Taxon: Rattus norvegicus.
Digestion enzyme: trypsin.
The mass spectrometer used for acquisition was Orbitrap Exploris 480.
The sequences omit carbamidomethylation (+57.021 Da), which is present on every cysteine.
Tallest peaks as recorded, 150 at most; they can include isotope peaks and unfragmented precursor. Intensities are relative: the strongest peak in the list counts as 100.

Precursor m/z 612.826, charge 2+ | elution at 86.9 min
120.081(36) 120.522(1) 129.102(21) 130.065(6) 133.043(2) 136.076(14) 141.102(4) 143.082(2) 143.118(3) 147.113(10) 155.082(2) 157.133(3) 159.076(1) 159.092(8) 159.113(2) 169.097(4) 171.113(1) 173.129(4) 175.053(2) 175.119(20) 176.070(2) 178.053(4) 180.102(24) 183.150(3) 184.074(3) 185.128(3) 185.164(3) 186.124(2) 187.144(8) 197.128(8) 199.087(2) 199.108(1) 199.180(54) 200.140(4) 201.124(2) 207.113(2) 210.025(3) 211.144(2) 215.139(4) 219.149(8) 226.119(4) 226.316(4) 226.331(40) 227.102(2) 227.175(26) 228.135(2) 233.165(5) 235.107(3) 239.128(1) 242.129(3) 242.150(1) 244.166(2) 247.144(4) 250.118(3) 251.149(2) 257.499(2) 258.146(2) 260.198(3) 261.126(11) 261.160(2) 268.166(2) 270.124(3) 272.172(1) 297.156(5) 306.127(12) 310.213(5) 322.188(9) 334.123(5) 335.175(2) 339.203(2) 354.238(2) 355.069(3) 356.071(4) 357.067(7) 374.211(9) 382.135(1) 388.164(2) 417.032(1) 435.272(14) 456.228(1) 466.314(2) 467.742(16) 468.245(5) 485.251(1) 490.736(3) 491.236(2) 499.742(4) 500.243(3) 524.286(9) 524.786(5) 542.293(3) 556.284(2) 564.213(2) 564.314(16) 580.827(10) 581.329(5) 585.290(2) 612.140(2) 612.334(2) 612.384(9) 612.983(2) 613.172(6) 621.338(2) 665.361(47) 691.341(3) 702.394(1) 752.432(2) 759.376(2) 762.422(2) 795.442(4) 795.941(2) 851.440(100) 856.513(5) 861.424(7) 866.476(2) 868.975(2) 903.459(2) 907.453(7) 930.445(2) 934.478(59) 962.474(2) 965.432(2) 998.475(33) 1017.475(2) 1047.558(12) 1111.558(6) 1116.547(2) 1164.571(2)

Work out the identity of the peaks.
175.119	y1 +R
322.188	y2 +F
435.272	y3 +L
564.314	y4 +E
665.361	y5 +T
851.440	y6 +W
998.475	y7 +M[Oxidation]
499.742	y7++
1111.558	y8 +L
556.284	y8++
227.175	b2 +IL
374.211	b3 +M[Oxidation]
903.459	b7
934.478	y7-CH4SO
467.742	y7-CH4SO++
490.736	y7-H2O++
1047.558	y8-CH4SO
524.286	y8-CH4SO++
310.213	b3-CH4SO
199.180	a2
580.827	parent-CH4SO++
233.165	int LF-CO
261.126	int LM[Oxidation]
261.160	int LF
306.127	int M[Oxidation]W-CO
334.123	int M[Oxidation]W
564.213	int M[Oxidation]WTE
120.081	F immonium
159.092	W immonium
468.245	y7-CH4SO++ M+1
491.236	y7-H2O++ M+1
500.243	y7++ M+1
524.786	y8-CH4SO++ M+1
581.329	parent-CH4SO++ M+1

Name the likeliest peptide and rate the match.
1. ILM[Oxidation]WTELFR (very strong, 99%)

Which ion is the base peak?
The peak at m/z 851.440 belongs to y6, i.e. the last 6 residues (WTELFR), charge 1+.

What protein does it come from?
NADH dehydrogenase [ubiquinone] iron-sulfur protein 8, mitochondrial (Ndufs8, A0A8I6AL00), residues 87 to 95.

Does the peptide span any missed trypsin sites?
Count: 0.